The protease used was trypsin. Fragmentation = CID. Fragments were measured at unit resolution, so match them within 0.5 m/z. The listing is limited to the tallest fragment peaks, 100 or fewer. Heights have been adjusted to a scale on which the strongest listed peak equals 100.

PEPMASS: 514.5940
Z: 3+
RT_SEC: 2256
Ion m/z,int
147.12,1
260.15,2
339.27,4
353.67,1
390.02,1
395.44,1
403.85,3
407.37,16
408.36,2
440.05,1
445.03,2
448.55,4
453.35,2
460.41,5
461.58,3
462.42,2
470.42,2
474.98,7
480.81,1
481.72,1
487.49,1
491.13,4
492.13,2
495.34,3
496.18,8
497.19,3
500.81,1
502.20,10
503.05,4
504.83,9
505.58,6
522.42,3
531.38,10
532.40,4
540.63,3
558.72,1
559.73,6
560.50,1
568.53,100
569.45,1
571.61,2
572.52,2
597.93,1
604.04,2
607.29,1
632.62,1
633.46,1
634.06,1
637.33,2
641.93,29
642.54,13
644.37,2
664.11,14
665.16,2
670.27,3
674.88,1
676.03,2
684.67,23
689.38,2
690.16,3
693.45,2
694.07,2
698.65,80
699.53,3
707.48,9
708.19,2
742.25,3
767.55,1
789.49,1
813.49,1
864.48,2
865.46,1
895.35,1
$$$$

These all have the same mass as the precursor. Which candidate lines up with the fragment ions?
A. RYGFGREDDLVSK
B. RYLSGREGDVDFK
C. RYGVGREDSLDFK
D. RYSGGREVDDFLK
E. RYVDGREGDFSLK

D - RYSGGREVDDFLK. Looking at matched b and y ions, we get 6 for A, 5 for B, 6 for C, 13 for D and 7 for E.

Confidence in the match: 99%
Fragment assignments: 339.27 is b6^2+; 403.85 is b7^2+; 407.37 is y3 or b3; 522.42 is y4; 568.53 is y10^2+ or b10^2+; 641.93 is b11^2+; 684.67 is y12-H2O^2+ or y12-NH3^2+; 698.65 is b12^2+